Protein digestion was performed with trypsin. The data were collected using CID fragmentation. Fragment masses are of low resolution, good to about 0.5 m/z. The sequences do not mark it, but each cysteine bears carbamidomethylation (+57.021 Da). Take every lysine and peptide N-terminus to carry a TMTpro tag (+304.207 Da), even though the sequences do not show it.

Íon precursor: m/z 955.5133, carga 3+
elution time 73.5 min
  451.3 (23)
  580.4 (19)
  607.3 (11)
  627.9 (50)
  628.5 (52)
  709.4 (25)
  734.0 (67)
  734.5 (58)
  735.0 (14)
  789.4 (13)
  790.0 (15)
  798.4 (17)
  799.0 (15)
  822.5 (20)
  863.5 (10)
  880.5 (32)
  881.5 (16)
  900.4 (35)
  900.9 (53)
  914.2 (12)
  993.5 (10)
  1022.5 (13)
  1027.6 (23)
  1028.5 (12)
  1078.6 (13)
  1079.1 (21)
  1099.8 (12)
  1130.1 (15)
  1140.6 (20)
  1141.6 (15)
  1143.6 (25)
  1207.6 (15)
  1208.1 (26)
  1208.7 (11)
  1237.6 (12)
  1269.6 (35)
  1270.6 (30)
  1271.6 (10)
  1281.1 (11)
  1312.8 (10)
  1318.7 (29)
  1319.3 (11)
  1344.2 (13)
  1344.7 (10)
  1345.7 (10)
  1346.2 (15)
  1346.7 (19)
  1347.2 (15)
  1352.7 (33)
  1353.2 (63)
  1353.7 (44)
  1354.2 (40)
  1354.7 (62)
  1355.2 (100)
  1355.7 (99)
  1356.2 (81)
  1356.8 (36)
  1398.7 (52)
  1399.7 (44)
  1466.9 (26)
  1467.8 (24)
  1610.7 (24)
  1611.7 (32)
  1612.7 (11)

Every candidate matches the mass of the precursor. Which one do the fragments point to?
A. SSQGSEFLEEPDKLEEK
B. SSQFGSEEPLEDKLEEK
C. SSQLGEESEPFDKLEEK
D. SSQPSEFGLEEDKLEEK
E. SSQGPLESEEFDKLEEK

Answer: A (SSQGSEFLEEPDKLEEK). The counts of b and y ions that match are 23 for A, 15 for B, 13 for C, 13 for D and 13 for E.

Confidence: very strong
Fragment assignments:
ion	m/z
y1	451.3
y2	580.4
b3	607.3
y5(2+)	627.9
y3	709.4
y7(2+)	734.0
y8(2+)	798.4
y4	822.5
b6-17 or y9(2+)	863.5
b6	880.5
b6+i	881.5
y11(2+)	993.5
b13(2+)	1022.5
b7	1027.6
b7+i	1028.5
b14(2+)	1078.6
y14(2+)	1130.1
b8	1140.6
b8+i	1141.6
b15(2+)	1143.6
b16(2+)	1208.1
y16(2+) or y5-17	1237.6
b9	1269.6
b9+i	1270.6
b10	1398.7
b10+i	1399.7
y7	1466.9
y7+i	1467.8
b12	1610.7